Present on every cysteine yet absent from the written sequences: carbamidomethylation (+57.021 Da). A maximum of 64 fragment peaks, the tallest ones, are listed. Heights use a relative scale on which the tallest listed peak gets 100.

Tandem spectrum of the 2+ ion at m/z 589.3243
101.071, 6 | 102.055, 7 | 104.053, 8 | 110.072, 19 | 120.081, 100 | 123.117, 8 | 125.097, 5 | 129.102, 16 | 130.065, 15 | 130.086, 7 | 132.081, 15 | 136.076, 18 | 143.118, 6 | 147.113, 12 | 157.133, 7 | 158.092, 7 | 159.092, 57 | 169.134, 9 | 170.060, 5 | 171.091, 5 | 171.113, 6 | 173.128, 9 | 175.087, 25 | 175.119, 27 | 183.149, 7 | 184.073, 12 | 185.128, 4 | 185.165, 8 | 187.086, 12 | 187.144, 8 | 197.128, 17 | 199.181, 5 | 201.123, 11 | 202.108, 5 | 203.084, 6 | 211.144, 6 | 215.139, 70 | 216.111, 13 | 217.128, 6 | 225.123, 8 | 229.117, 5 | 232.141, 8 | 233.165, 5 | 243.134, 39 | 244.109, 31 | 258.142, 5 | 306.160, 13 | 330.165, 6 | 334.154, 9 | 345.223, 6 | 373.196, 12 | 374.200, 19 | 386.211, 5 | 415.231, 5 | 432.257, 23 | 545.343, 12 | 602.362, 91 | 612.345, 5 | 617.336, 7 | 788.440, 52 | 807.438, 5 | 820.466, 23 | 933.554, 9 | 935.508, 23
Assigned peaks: 175.12 (y1+ +R) | 232.14 (y2+ +G) | 345.22 (y3+ +L) | 432.26 (y4+ +S) | 545.34 (y5+ +L) | 602.36 (y6+ +G) | 788.44 (y7+ +W) | 935.51 (y8+ +F) | 243.13 (b2+ +EL) | 158.09 (y1-NH3+) | 415.23 (y4-NH3+) | 386.21 (y7-NH3++) | 225.12 (b2-H2O+) | 102.06 (a1+) | 215.14 (a2+) | 143.12 (internal GL-CO) | 171.11 (internal GL) | 173.13 (internal LS-CO) | 201.12 (internal LS) | 216.11 (internal WG-CO) | 244.11 (internal WG) | 306.16 (internal FW-CO) | 334.15 (internal FW) | 120.08 (imm. F) | 159.09 (imm. W)
Call: ELFWGLSLGR
Match confidence: secure
Molecular formula: C56H84N14O14 | Theoretical neutral mass: 1176.6291 Da | Precursor mass error: +4.2 ppm | Protein's organism: Neurospora crassa | Observed mass: 1176.634 Da | Order not fixed by the main ion series: E1-L2

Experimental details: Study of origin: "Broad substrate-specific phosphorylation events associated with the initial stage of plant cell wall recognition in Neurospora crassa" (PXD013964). Sample species: Neurospora crassa. Recorded for this sample: strain: FGSC 2489; genotype: wild type; medium: Vogel's salts, pre-grown on 2% sucrose; treatment: glucomannodextrins; dose: 2 mM; time: 2 minute. Enzyme: trypsin. These spectra were measured on Q Exactive.